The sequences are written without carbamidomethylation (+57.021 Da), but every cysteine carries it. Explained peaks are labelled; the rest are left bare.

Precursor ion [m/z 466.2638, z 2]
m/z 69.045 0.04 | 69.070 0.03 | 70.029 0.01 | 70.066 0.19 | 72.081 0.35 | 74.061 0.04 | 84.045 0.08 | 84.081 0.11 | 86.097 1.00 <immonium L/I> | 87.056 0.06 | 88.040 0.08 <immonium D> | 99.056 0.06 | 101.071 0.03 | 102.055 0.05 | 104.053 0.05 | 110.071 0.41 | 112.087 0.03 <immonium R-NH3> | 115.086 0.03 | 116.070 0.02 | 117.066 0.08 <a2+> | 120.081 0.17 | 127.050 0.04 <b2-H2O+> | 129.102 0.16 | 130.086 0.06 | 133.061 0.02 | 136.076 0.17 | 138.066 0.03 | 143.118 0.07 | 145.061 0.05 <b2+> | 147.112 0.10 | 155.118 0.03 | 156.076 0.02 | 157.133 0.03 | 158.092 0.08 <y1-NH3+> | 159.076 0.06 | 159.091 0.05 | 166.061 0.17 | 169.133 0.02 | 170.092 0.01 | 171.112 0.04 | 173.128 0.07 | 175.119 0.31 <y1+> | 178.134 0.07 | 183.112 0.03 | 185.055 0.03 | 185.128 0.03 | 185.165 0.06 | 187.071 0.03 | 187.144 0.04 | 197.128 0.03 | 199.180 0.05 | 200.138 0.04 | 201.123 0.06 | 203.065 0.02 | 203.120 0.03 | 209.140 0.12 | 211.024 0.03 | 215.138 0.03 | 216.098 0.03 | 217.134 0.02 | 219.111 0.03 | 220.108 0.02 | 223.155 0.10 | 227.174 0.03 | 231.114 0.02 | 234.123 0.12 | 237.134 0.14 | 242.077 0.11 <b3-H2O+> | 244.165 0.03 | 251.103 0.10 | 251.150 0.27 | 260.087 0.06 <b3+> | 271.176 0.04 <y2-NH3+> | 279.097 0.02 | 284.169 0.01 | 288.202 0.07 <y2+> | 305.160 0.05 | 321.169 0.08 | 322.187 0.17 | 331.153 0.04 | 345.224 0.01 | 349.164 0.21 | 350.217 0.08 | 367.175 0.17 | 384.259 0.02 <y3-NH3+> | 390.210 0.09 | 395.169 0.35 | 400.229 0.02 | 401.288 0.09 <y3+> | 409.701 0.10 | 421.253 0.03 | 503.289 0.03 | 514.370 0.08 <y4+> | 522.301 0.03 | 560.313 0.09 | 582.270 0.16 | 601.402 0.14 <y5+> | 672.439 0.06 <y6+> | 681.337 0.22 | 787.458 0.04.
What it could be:
* GSDASILLR: confident
Calculated monoisotopic mass: 930.5134 Da
Mass error: -0.4 ppm
Bond coverage: 7 of 8
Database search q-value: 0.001
Observed mass: 930.513 Da
Order not shown by the fragments: G1-S2

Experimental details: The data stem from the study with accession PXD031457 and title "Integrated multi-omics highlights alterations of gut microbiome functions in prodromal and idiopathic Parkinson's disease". The digesting enzyme was trypsin. The instrument was Q Exactive HF.